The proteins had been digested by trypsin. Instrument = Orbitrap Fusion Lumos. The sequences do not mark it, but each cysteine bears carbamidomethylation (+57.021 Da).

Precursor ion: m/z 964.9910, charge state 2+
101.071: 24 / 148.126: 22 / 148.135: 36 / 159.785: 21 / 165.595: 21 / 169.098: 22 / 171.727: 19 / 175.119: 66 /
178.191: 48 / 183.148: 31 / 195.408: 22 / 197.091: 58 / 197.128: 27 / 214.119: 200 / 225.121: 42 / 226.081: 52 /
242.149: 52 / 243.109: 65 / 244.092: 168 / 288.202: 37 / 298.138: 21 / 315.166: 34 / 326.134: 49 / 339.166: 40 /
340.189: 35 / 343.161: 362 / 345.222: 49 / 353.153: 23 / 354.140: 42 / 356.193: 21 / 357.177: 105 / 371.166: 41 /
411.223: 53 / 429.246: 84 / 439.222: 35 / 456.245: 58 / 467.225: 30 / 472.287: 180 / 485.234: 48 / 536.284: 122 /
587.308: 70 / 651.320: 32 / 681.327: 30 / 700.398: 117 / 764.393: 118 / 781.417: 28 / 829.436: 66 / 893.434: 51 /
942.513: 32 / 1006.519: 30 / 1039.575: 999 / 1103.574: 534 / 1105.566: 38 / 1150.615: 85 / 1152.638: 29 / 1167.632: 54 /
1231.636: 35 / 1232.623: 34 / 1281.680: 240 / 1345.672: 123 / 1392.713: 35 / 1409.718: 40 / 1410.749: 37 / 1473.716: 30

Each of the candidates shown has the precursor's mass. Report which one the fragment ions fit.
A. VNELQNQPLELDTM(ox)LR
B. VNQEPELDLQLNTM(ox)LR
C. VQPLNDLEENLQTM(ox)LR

(A)

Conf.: almost certain, 99%
Interpreted peaks:
mz,ion
101.071,immonium Q
175.119,y1
197.091,b2-NH3
214.119,b2
288.202,y2
315.166,a3
326.134,b3-NH3
339.166,internal-NEL-H2O
343.161,b3
356.193,internal-LQN
357.177,internal-NEL
371.166,internal-QNQ
439.222,b4-NH3
456.245,b4
472.287,y4-CH4SO
485.234,internal-NELQ
536.284,y4
651.320,y5
681.327,b6-NH3
700.398,y6-CH4SO
764.393,y6
829.436,y7-CH4SO
893.434,y7
1006.519,y8
1039.575,y9-CH4SO
1103.574,y9
1167.632,y10-CH4SO
1231.636,y10
1281.680,y11-CH4SO
1345.672,y11
1473.716,y12